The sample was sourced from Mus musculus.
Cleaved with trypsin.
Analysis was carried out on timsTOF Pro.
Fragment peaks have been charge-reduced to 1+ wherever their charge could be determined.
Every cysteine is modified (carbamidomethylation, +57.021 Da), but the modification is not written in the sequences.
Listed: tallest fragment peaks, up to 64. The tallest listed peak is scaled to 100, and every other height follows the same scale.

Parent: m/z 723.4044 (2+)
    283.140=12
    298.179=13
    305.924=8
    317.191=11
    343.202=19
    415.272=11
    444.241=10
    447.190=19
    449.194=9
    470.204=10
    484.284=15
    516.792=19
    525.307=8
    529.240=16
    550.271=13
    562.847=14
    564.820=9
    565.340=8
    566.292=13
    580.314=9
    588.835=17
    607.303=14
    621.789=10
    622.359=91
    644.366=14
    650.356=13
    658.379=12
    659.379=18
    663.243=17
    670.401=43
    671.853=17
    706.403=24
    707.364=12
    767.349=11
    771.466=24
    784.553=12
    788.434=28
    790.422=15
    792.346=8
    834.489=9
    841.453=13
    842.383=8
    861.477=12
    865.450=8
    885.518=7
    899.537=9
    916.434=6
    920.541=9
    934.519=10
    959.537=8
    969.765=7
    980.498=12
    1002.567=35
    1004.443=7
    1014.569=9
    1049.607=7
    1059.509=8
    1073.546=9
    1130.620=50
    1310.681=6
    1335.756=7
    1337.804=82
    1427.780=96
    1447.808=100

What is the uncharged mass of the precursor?
Using (m/z − 1.00728) × 2, the mass is 1444.794 Da.

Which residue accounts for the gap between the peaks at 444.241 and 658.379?
Observed 214.138, residue mass 214.132, matched to lysine (K) with hydroxyisobutyrylation.

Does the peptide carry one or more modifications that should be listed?
Yes, the peptide carries hydroxyisobutyrylation on K5.

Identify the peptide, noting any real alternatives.
#1 TTLQK[hydroxyisobutyryl]INDWIK: highly likely

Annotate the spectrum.
298.179 -> b3-H2O | 343.202 -> internal-TLQ | 444.241 -> b4 | 529.240 -> internal-INDW | 622.359 -> y9^2 | 650.356 -> b10^2 | 658.379 -> b5 | 771.466 -> b6 | 788.434 -> y6 | 885.518 -> b7 | 1002.567 -> y7 | 1130.620 -> y8

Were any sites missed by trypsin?
None.